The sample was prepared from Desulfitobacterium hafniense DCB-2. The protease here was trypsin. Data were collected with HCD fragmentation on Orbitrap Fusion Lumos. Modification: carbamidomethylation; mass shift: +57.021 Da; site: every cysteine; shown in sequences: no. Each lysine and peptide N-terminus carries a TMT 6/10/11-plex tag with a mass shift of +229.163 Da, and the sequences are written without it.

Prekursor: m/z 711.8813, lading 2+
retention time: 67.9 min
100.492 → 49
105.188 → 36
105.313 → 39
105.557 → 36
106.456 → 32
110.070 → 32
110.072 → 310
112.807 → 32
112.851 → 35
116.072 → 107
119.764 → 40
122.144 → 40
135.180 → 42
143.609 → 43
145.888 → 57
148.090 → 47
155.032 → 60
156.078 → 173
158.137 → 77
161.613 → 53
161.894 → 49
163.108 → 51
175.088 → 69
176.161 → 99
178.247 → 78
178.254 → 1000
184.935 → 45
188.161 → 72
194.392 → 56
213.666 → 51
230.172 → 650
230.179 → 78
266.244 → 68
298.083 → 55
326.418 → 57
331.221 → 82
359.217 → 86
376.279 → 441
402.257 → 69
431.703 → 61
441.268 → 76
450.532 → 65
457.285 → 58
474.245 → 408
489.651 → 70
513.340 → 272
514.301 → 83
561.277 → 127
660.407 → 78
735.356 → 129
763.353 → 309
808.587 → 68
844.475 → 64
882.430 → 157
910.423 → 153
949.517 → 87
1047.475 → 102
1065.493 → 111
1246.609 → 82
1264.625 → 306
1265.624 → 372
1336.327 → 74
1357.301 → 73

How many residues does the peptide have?
It contains 7 residues.

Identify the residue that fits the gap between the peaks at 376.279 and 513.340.
The gap comes to 137.061. The residue that fits is histidine (H), residue mass 137.059.

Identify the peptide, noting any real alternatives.
EDSW(ox)FHK
Posterior probability: 0.90

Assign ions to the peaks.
[(110.072, "immonium H"), (230.172, "whole tag"), (331.221, "a1"), (359.217, "b1"), (376.279, "y1"), (474.245, "b2"), (513.340, "y2"), (561.277, "b3"), (660.407, "y3"), (735.356, "a4"), (763.353, "b4"), (844.475, "y4-H2O"), (882.430, "a5"), (910.423, "b5"), (949.517, "y5"), (1047.475, "b6")]

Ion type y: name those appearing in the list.
y1, y2, y3 and y5.

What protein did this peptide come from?
3-chloro-4-hydroxyphenylacetate reductive dehalogenase (cprA, P81594), residues 393 to 399.

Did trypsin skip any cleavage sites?
There are none.